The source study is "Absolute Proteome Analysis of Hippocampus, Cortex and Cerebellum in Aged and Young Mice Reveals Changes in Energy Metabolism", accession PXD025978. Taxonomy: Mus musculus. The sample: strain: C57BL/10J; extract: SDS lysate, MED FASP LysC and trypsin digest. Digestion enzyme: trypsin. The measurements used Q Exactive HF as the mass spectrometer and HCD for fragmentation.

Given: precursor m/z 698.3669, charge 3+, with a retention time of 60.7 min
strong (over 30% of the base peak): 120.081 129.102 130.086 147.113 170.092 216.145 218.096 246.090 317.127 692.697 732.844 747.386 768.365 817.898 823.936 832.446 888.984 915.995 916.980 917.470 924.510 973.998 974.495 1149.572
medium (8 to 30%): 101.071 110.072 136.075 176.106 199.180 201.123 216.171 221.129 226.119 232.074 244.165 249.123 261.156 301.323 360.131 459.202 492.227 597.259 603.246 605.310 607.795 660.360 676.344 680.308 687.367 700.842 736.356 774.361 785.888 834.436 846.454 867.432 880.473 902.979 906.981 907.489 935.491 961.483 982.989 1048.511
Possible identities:
1. NMALSIAERYRAQGISANK - 0.90
Molecular formula: C88H149N29O28S; Precursor error: -2.8 ppm; Bonds covered: 6 of 18; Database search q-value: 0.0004; Observed mass: 2092.079 Da; Order not shown by the fragments: N1-M2, S5-Y10, R11-A17
Interpreted peaks: y1 at 147.113, y2 at 261.156, y15^2 at 832.446, y16^2 at 888.984, y17^2 at 924.510, b2 at 246.090, b3 at 317.127, b10 at 1149.572, b17^2 at 916.980, b18^2 at 973.998, y1-H2O at 129.102, y1-NH3 at 130.086, y15-NH3^2 at 823.936, y16-NH3^2 at 880.473, y17-NH3^2 at 915.995, a2 at 218.096, p-NH3^3 at 692.697, imm. Q at 101.071, imm. Y at 136.075, b18^2+i at 974.495
Another precursor seems to contribute: FTTSDVAAIETDK, 2+, precursor 699.34. Ions: b2 at 249.123, y4 at 492.227, y5 at 605.310, y7 at 747.386, y8 at 846.454, y9 at 961.483, y10 at 1048.511